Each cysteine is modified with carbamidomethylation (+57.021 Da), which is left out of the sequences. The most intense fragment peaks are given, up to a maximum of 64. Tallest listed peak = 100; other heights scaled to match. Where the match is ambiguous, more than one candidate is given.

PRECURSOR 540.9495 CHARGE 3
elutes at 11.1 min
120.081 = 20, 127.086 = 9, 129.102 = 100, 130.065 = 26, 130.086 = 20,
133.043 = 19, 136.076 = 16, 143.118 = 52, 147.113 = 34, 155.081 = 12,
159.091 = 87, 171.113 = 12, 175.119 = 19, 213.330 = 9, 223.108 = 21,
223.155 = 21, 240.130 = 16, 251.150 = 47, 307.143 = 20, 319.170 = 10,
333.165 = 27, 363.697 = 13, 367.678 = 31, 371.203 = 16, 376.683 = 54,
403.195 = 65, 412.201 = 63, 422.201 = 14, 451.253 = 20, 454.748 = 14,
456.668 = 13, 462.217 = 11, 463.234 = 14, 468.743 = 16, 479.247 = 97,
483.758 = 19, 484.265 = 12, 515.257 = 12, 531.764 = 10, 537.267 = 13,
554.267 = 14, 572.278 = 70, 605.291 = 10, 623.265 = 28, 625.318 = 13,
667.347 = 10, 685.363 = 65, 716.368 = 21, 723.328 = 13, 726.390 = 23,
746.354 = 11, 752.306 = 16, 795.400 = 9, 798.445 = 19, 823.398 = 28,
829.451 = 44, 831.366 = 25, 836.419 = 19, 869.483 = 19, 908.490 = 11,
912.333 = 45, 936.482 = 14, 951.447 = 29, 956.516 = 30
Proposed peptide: RANHWSAIIGGSHSK
Posterior probability: 99%
Monoisotopic mass: 1619.8281 Da | Explained intensity: 60% | Backbone bonds with an ion: 9 of 14 | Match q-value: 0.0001 | Protein: Spondin-1 (SPON1, Q9HCB6) | Species: Homo sapiens
Interpreted peaks: 147.113 y1 | 371.203 y3 | 515.257 y5 | 572.278 y6 | 685.363 y7 | 798.445 y8 | 869.483 y9 | 956.516 y10 | 479.247 b4 | 240.130 b4++ | 333.165 b5++ | 376.683 b6++ | 823.398 b7 | 412.201 b7++ | 936.482 b8 | 468.743 b8++ | 129.102 y1-H2O | 130.086 y1-NH3 | 554.267 y6-H2O | 667.347 y7-H2O | 462.217 b4-NH3 | 367.678 b6-H2O++ | 403.195 b7-H2O++ | 451.253 a4 | 795.400 a7 | 908.490 a8 | 143.118 int(IG-CO) | 171.113 int(IG) | 159.091 W immonium

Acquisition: Organism(s): Homo sapiens. Sample conditions: material: dermis (de-epithelialized skin); extract: 0.5 M sodium chloride (loosely bound ECM fraction). The digest was prepared with trypsin. The mass spectrometer was Q Exactive.